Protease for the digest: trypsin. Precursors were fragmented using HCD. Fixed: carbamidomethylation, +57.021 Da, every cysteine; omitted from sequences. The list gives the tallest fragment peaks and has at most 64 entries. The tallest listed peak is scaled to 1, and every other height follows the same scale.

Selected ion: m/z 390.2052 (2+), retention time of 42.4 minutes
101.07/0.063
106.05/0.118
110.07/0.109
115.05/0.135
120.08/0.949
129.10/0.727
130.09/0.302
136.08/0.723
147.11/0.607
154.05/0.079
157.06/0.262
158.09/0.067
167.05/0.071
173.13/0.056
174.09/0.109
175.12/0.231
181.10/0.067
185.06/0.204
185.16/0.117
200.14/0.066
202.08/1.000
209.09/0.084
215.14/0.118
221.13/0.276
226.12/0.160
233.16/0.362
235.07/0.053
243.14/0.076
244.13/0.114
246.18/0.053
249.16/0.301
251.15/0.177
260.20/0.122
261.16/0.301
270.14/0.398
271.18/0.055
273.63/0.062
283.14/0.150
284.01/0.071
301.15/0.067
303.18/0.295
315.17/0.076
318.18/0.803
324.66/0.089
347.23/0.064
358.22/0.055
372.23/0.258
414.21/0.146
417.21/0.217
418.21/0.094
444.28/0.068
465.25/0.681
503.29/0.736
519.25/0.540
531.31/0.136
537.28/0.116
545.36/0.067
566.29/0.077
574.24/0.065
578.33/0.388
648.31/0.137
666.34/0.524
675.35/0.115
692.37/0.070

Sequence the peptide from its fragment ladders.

Precursor neutral mass is 778.396 Da (m/z 390.2052, charge state 2+).

y series, read from the C-terminus, beginning at water plus a proton (19.018):
y1 147.11: +128.09 = K
y2 261.16: +114.05 = N
y3 318.18: +57.02 = G
y4 465.25: +147.07 = F
y5 578.33: +113.08 = L/I
y6 692.37: +114.04 = N
From the last y ion to the whole peptide (MH+): 87.03 = S

The b series is read from the N-terminus and starts from a proton (1.007):
b2 202.08: +201.07 = tentatively N + S, order unknown
b3 315.17: +113.09 = L/I
b5 519.25: +204.08 = tentatively F + G, order unknown
Final b -> MH+ less water: 242.14 = tentatively E + L/I, or K + N, order unknown

Matched to SNLFGNK, 778.397 Da calc. Note that the steps do not separate L from I.

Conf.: confident, 99%
Annotation: 202.08: b2 | 120.08: immonium F | 318.18: y3 | 129.10: y1-H2O | 465.25: y4 | 147.11: y1 | 519.25: b5 | 578.33: y5 | 130.09: y1-NH3 | 261.16: y2 | 185.06: b2-NH3 | 675.35: y6-NH3 | 244.13: y2-NH3 | 174.09: a2 | 315.17: b3 | 692.37: y6 | 301.15: y3-NH3